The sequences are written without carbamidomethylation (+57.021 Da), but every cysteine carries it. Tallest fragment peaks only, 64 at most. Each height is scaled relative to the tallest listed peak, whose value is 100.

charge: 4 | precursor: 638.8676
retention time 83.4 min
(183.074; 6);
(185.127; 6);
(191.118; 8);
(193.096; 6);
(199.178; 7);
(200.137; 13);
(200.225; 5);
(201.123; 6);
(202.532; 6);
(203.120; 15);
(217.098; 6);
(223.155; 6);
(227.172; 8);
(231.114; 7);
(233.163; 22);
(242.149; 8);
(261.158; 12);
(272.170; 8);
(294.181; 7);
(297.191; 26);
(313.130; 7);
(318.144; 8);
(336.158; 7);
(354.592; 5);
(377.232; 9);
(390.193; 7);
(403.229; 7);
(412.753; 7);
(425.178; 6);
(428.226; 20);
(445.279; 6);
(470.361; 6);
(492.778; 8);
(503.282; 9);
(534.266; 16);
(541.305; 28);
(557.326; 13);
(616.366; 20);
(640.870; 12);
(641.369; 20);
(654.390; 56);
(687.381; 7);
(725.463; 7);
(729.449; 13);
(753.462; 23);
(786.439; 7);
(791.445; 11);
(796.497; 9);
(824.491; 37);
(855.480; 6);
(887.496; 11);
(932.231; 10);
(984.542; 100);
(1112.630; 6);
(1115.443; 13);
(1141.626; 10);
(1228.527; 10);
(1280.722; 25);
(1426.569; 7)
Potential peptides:
1. RVGDLIVAFSTIPAKPTVGENVLR (99%)
Chemical formula: C115H194N32O33
Bond coverage: 12 of 23
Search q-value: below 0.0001
Protein: YtkA-like domain-containing protein (NITMOv2_2910, A0A0K2GED3)
Protein positions: 63-86
Species: Nitrospira moscoviensis
Precursor neutral mass: 2551.441 Da
Identified fragments:
(183.074; 6) <n/a>;
(185.127; 6) <n/a>;
(191.118; 8) <n/a>;
(193.096; 6) <n/a>;
(199.178; 7) <LI-CO internal>;
(200.137; 13) <AK internal>;
(200.225; 5) <n/a>;
(201.123; 6) <TV internal>;
(202.532; 6) <n/a>;
(203.120; 15) <n/a>;
(217.098; 6) <n/a>;
(223.155; 6) <n/a>;
(227.172; 8) <LI internal>;
(231.114; 7) <n/a>;
(233.163; 22) <n/a>;
(242.149; 8) <n/a>;
(261.158; 12) <n/a>;
(272.170; 8) <n/a>;
(294.181; 7) <n/a>;
(297.191; 26) <PAK internal>;
(313.130; 7) <n/a>;
(318.144; 8) <n/a>;
(336.158; 7) <n/a>;
(354.592; 5) <n/a>;
(377.232; 9) <b7(2+)>;
(390.193; 7) <n/a>;
(403.229; 7) <n/a>;
(412.753; 7) <b8(2+)>;
(425.178; 6) <n/a>;
(428.226; 20) <b4>;
(445.279; 6) <n/a>;
(470.361; 6) <n/a>;
(492.778; 8) <y9(2+)>;
(503.282; 9) <n/a>;
(534.266; 16) <n/a>;
(541.305; 28) <b5>;
(557.326; 13) <n/a>;
(616.366; 20) <n/a>;
(640.870; 12) <y12(2+)>;
(641.369; 20) <n/a>;
(654.390; 56) <b6>;
(687.381; 7) <y6>;
(725.463; 7) <a7>;
(729.449; 13) <n/a>;
(753.462; 23) <b7>;
(786.439; 7) <y7>;
(791.445; 11) <y15(2+)>;
(796.497; 9) <a8>;
(824.491; 37) <b8>;
(855.480; 6) <n/a>;
(887.496; 11) <y8>;
(932.231; 10) <n/a>;
(984.542; 100) <y9>;
(1112.630; 6) <y10>;
(1115.443; 13) <n/a>;
(1141.626; 10) <b11-H2O>;
(1228.527; 10) <n/a>;
(1280.722; 25) <y12>;
(1426.569; 7) <n/a>

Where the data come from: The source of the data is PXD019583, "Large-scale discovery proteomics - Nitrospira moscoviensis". The sample material stems from Nitrospira moscoviensis. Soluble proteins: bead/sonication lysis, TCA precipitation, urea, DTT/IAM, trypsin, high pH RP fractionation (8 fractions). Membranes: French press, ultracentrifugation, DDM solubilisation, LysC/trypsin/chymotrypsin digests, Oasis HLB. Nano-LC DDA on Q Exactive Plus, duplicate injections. Sample conditions: run type: fraction series; strain: M-1; genome: NZ_CP011801.1; material: cells; medium: NOB mineral salts medium with nitrite; setting: membrane bioreactor, steady state; extract: soluble protein fraction, high pH reversed-phase fractionated; fraction: high pH fraction 8. Cleaved with trypsin.